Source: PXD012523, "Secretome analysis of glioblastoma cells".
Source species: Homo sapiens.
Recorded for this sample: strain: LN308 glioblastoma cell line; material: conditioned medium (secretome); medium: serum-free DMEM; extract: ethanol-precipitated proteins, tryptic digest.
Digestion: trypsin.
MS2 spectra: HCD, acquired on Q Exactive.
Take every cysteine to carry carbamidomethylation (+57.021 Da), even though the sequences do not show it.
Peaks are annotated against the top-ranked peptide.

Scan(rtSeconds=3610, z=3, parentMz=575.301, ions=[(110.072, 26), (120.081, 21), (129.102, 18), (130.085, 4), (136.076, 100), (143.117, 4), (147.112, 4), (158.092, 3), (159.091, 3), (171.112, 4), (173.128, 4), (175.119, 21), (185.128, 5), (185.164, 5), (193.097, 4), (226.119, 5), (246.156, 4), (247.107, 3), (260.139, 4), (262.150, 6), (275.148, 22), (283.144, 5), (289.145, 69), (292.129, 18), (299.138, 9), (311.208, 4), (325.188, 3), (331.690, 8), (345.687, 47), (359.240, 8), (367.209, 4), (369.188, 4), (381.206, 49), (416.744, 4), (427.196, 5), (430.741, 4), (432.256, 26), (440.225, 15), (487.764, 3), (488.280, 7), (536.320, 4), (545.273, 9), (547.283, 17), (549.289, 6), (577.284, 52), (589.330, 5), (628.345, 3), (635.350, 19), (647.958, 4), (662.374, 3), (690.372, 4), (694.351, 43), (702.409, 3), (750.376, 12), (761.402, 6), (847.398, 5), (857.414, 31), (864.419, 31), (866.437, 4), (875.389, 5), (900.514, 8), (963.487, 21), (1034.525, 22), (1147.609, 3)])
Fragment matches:
175.119 y1 +R
246.156 y2 +A
359.240 y3 +L
488.280 y4 +E
635.350 y5 +F
750.376 y6 +D
864.419 y7 +N
963.487 y8 +V
1034.525 y9 +A
1147.609 y10 +L
369.188 b3 +(+26)-RGE
440.225 b4 +A
577.284 b5 +H
289.145 b5(2+)
690.372 b6 +L
345.687 b6(2+)
761.402 b7 +A
381.206 b7(2+)
430.741 b8(2+) +V
487.764 b9(2+) +N
545.273 b10(2+) +D
158.092 y1-NH3
847.398 y7-NH3
549.289 a5
662.374 a6
143.117 internal AV-CO
171.112 internal AV
185.128 internal LA
110.072 immonium H
120.081 immonium F
Candidates:
* (+26)-RGEAHLAVNDFELAR	80%